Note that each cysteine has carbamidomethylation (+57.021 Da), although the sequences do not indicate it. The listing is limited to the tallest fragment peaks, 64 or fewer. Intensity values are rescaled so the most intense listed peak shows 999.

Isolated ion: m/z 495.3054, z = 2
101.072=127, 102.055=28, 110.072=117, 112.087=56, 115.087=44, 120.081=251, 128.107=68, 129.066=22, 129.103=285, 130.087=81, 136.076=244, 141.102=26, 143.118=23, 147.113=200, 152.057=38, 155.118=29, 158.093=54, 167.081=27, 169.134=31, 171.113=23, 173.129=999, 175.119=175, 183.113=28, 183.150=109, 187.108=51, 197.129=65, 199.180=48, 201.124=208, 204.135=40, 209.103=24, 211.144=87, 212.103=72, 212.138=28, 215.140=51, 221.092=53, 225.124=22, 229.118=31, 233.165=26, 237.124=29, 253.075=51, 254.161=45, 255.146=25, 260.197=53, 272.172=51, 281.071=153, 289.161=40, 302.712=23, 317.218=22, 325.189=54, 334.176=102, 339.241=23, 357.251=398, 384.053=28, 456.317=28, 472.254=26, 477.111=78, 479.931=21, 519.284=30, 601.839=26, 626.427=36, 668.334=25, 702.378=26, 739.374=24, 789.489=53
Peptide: TVYGLVPLK (prob. 0.99)
Mods: none; Molecular formula: C48H80N10O12; Precursor error: +0.5 ppm; Bond coverage: 6 of 8; Protein match: Ergothioneine biosynthesis protein 1 (egt-1, Q7RX33); Taxon: Neurospora crassa; Neutral mass: 988.596 Da; Order taken from the database: T1-V2, G4-L5
Peak identities: 129.10 y1-H2O+ | 130.09 y1-NH3+ | 136.08 imm(Y) | 143.12 int. GL-CO | 147.11 y1+ | 169.13 int. VP-CO | 171.11 int. GL | 173.13 a2+ | 183.11 b2-H2O+ | 183.15 int. PL-CO | 197.13 int. VP | 201.12 b2+ | 211.14 int. PL | 221.09 int. YG | 260.20 y2+ | 334.18 int. YGL | 339.24 y3-H2O+ | 357.25 y3+ | 456.32 y4+ | 626.43 y6+ | 789.49 y7+

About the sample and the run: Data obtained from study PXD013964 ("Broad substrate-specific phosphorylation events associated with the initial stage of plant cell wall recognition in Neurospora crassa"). Organism(s): Neurospora crassa. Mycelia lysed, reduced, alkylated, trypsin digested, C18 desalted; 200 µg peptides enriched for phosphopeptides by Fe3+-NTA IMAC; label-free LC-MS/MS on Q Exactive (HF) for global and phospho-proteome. Digestion of the proteins employed trypsin.